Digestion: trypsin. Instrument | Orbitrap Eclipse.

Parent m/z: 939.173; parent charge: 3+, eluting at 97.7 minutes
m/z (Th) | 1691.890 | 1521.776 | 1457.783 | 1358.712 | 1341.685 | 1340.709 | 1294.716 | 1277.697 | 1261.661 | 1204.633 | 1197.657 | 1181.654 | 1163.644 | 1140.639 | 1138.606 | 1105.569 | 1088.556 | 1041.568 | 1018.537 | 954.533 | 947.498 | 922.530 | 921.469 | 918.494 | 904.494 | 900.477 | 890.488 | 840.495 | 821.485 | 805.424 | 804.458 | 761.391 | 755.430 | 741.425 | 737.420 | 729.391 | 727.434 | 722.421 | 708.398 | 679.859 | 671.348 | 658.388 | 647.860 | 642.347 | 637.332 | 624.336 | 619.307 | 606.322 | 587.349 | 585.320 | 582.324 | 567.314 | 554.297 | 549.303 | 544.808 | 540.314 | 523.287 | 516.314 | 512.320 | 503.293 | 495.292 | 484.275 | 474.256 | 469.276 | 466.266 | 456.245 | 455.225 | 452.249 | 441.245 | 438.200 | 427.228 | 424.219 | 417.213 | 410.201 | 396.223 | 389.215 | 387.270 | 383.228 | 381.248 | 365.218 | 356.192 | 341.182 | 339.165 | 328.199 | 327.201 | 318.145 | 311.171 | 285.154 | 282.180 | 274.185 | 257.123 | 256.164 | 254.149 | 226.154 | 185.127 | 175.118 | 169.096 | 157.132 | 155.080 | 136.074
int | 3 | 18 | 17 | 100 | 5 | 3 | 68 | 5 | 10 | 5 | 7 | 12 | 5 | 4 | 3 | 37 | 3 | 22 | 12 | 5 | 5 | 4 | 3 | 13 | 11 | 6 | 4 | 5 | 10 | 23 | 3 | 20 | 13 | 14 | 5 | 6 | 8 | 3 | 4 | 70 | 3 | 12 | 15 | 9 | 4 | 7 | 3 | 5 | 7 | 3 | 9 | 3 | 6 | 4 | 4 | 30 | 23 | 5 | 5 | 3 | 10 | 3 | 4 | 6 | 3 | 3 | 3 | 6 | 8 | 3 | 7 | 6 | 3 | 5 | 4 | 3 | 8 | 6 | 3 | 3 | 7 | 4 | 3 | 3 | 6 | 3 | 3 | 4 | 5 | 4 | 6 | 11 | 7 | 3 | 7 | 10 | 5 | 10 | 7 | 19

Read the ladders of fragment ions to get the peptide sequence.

The precursor, m/z 939.173 with charge state 3+, has neutral mass 2814.497 Da.

In the y series, reading runs from the C-terminus and begins at water plus a proton (19.018):
y1 175.118: +156.100 = R
y2 274.185: +99.067 = V
y3 387.270: +113.085 = L/I
y4 516.314: +129.044 = E
y5 587.349: +71.035 = A
y6 658.388: +71.039 = A
y7 805.424: +147.036 = M(+15.99)
y8 904.494: +99.070 = V
y9 1018.537: +114.043 = N
y10 1105.569: +87.032 = S
y11 1204.633: +99.064 = V
y12 1261.661: +57.028 = G
y13 1358.712: +97.051 = P
y14 1521.776: +163.064 = Y
y16 1691.890: +170.114 = a gap that fits A + V, or G + L/I (order open)
The gap from the last y ion to the whole peptide (MH+) is 1123.61, which corresponds to a stretch that the mass alone does not identify

b ladder, starting at 1.007 for a proton, read from the N-terminus:
b2 185.127: +184.120 = a gap that fits A + L/I (order open)
b3 256.164: +71.037 = A
b4 327.201: +71.037 = A
b5 441.245: +114.044 = N
b6 540.314: +99.069 = V
b8 708.398: +168.084 = a gap that fits A + P (order open)
b9 821.485: +113.087 = L/I
b10 922.530: +101.045 = T
b ion 1181.654: +259.124 = a gap that fits K + M (order open)
b ion 1457.783: +276.129 = a gap that fits E + F, or L/I + Y (order open)

b 922.530 plus y 1691.890 differs from the neutral mass plus two protons by 202.09 = a gap that fits A + M, or T + T (order open)
b 1181.654 plus y 1691.890 differs from the neutral mass plus two protons by 57.03 = G
b 1181.654 plus y 1521.776 differs from the neutral mass plus two protons by 113.08 = L/I

Result: {184.120}AANV{168.084}LT{202.09}GLYPGVSNVM(ox)AAELVR, incomplete where a mass is shown. L is written for L/I.

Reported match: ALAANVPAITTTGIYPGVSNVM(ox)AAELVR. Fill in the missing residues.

- AL: calculated 184.121, observed 184.120
- PA: calculated 168.090, observed 168.084
- TT: calculated 202.095, observed 202.09
Its calculated mass is 2814.495 Da, and the precursor gives 2814.497.

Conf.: firm
Interpreted peaks:
ion	m/z
imm Y	136.074
internal PG	155.080
a_2+	157.132
internal PA	169.096
y_1+	175.118
b_2+	185.127
internal PGV	254.149
b_3+	256.164
internal AAN	257.123
y_2+	274.185
internal PAI	282.180
internal ANV	285.154
internal NVP	311.171
internal YPG	318.145
b_4+	327.201
internal PGVS	341.182
internal AANV	356.192
internal VPAI	381.248
internal PAIT	383.228
y_3+	387.270
internal YPGV	417.213
b_5-NH3+	424.219
b_5+	441.245
internal PGVSN	455.225
internal PAITT	484.275
a_6+	512.320
y_4+	516.314
b_6-NH3+	523.287
b_6+	540.314
internal PGVSNV	554.297
internal PAITTT	585.320
y_5+	587.349
y_13-CH4SO++	647.860
y_6+	658.388
y_13-NH3++	671.348
y_13++	679.859
b_8+	708.398
y_14-CH4SO++	729.391
y_7-CH4SO+	741.425
y_14++	761.391
b_9-NH3+	804.458
y_7+	805.424
b_9+	821.485
y_8-CH4SO+	840.495
y_8+	904.494
b_10+	922.530
y_18++	947.498
y_9-CH4SO+	954.533
y_9+	1018.537
y_10-CH4SO+	1041.568
y_10-NH3+	1088.556
y_10+	1105.569
y_22++	1138.606
y_11-CH4SO+	1140.639
b_13-H2O+	1163.644
b_13+	1181.654
y_12-CH4SO+	1197.657
y_11+	1204.633
y_12+	1261.661
b_14-NH3+	1277.697
b_14+	1294.716
y_13-H2O+	1340.709
y_13-NH3+	1341.685
y_13+	1358.712
b_15+	1457.783
y_14+	1521.776
y_16+	1691.890